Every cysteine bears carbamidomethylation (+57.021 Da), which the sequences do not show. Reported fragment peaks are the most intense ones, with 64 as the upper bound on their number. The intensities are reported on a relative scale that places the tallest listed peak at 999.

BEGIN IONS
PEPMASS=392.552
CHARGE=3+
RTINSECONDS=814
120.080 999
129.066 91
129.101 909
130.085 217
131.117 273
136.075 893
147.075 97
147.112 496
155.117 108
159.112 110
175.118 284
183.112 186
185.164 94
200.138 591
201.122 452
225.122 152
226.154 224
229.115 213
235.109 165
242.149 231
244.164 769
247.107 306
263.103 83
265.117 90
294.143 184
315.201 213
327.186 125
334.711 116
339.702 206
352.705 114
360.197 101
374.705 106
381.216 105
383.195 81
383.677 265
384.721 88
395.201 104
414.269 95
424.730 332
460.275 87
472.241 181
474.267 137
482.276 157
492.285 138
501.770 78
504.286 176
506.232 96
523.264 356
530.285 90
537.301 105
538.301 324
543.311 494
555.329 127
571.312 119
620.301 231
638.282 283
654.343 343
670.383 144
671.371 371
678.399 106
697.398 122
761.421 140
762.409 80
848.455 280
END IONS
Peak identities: y1 147.112, y4 504.286, y6 2+ 352.705, y7 761.421, y7 2+ 381.216, y8 848.455, y8 2+ 424.730, y9 2+ 474.267, b2 229.115, b5 472.241, y1-H2O 129.101, y1-NH3 130.085, b7-H2O 654.343, a2 201.122
Peptide: VEVSGSLSNRK, 99%
Modified residues: none
Elemental formula: C48H86N16O18
Theoretical neutral mass: 1174.6306 Da
Explained intensity: 27%
Taxon: Caenorhabditis elegans
Observed mass: 1174.634 Da
Order not shown by the fragments: V1-E2, S6-L7, S8-R10

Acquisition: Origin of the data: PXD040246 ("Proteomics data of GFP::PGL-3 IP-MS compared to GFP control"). Sample source (organism): Caenorhabditis elegans. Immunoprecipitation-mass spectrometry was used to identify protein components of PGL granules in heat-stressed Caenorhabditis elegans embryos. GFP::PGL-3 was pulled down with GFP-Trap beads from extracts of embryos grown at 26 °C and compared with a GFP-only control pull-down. Experimental condition: material: embryos; treatment: heat stress (26 °C); extract: GFP-Trap immunoprecipitation. Enzyme: trypsin. The mass spectrometer used was Orbitrap Exploris 480, with HCD as the fragmentation method.